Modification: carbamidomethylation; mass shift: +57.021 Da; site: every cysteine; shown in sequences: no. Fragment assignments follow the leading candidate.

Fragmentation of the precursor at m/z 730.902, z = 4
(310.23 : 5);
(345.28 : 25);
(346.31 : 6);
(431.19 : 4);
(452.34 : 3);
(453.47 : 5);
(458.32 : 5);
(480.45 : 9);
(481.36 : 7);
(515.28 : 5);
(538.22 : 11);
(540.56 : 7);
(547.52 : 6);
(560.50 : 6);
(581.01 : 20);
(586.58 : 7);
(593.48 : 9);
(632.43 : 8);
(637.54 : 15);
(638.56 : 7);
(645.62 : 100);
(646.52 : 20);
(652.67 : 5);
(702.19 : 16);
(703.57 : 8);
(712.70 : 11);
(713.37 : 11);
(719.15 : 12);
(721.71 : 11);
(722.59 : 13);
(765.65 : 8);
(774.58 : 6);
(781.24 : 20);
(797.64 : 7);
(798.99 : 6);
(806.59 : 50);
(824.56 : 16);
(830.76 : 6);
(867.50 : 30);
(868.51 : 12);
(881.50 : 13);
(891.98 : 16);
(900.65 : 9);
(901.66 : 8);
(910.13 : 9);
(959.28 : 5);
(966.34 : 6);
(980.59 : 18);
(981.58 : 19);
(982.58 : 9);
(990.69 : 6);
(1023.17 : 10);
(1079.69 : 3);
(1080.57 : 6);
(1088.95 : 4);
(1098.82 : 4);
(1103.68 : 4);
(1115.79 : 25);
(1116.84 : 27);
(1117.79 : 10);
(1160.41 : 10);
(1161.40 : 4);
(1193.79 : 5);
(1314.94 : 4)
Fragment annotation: 345.28 -> y3, 458.32 -> y4, 515.28 -> y5, 867.50 -> y9, 980.59 -> y10, 1079.69 -> y11, 540.56 -> y11 2+, 645.62 -> y13 2+, 702.19 -> y14 2+, 781.24 -> y16 2+, 824.56 -> y17 2+, 881.50 -> y18 2+, 966.34 -> y20 2+, 431.19 -> b7 2+, 990.69 -> b8, 1103.68 -> b9, 581.01 -> b10 2+, 637.54 -> b11 2+, 891.98 -> b26 3+, 713.37 -> y8-NH3, 900.65 -> y19-H2O 2+, 1115.79 -> b21-H2O 2+, 1160.41 -> b10 or y23 2+, 868.51 -> y9 isotope
Best candidate: (+26)-LGFKEMEEIGLSTGLPLVLHGGTGIPTK [65%]

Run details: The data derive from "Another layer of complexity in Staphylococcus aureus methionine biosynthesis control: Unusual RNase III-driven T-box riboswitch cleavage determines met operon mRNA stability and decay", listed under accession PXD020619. The sample analysed here came from Staphylococcus aureus subsp. aureus str. Newman. Sample details: strain: Newman; material: cells; medium: chemically defined medium without methionine; treatment: methionine addition after methionine deprivation; dose: 10 mM methionine. The proteins were cleaved with trypsin. Fragments were measured at unit resolution, so match them within 0.5 m/z.